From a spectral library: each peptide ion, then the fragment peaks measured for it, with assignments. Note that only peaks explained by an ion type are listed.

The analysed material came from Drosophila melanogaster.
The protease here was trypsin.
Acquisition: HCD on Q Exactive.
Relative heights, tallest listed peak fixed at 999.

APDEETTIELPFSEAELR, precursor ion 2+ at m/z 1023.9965
120.081 [51] (imm. F)
141.102 [164] (a2)
169.097 [117] (b2)
175.119 [166] (y1)
185.092 [114] (int PD-CO)
197.128 [46] (int TI-H2O)
213.087 [253] (int PD)
215.139 [63] (int TI)
217.082 [65] (int SE)
245.076 [135] (int DE)
284.124 [158] (b3)
288.203 [179] (y2)
324.119 [45] (int PDE-H2O)
342.129 [342] (int PDE)
385.171 [83] (a4)
413.166 [151] (b4)
471.171 [327] (int PDEE)
488.279 [145] (y4)
542.208 [180] (b5)
572.219 [98] (int PDEET)
625.247 [64] (b6-H2O)
643.257 [79] (b6)
673.270 [52] (int PDEETT)
704.358 [83] (y6)
726.295 [130] (b7-H2O)
744.301 [48] (b7)
839.380 [68] (b8-H2O)
851.423 [46] (y7)
931.444 [43] (y8-NH3)
948.478 [999] (y8)
968.416 [47] (b9-H2O)
986.422 [47] (b9)
1061.561 [363] (y9)
1172.601 [59] (y10-H2O)
1190.605 [599] (y10)
1303.693 [262] (y11)
1404.736 [243] (y12)
1505.788 [214] (y13)
1634.832 [60] (y14)
Confidence: confident, 99%

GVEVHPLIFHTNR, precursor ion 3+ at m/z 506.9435
102.055 [118] (imm. E)
110.072 [866] (imm. H)
120.081 [886] (imm. F)
129.102 [999] (a2)
157.097 [324] (b2)
175.119 [208] (y1)
183.149 [200] (int PL-CO)
201.123 [959] (int VE-CO)
211.144 [176] (int PL)
229.118 [251] (int VE)
233.165 [92] (int IF-CO)
237.133 [98] (int VH)
261.160 [95] (int IF)
264.137 [90] (y4^2)
286.139 [92] (b3)
366.177 [163] (int EVH)
390.211 [180] (y3)
499.283 [173] (y8^2)
527.268 [202] (y4)
558.807 [118] (y9-H2O^2)
559.309 [120] (y9-H2O^2 13C)
674.338 [205] (y5)
787.421 [160] (y6)
900.509 [90] (y7)
997.558 [341] (y8)
Confidence: confident, 99%